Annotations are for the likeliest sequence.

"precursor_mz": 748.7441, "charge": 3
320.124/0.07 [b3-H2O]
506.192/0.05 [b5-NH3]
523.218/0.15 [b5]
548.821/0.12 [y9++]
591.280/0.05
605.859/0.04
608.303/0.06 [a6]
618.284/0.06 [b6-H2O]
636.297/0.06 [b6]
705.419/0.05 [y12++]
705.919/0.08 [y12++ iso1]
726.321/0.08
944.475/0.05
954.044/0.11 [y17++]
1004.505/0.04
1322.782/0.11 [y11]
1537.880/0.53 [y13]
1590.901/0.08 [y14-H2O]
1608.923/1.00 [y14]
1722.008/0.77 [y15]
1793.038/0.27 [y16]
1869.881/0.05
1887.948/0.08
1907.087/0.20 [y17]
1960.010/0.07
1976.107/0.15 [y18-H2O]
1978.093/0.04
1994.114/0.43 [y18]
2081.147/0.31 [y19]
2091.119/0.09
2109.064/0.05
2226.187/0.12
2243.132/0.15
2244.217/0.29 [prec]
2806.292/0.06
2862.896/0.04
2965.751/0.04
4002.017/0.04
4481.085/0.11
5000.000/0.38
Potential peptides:
#1 YSSNALAQSLIAQRPLINER (99%)
PTMs: none | Formula: C97H162N30O31 | Intensity explained: 76% | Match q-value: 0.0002 | Measured neutral mass: 2243.210 Da

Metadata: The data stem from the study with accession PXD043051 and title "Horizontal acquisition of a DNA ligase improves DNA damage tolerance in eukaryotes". The sample was sourced from Adineta vaga. Sample conditions: material: whole animal soluble protein extract. Peptides were produced with trypsin as the protease. Instrument for these spectra: timsTOF Pro.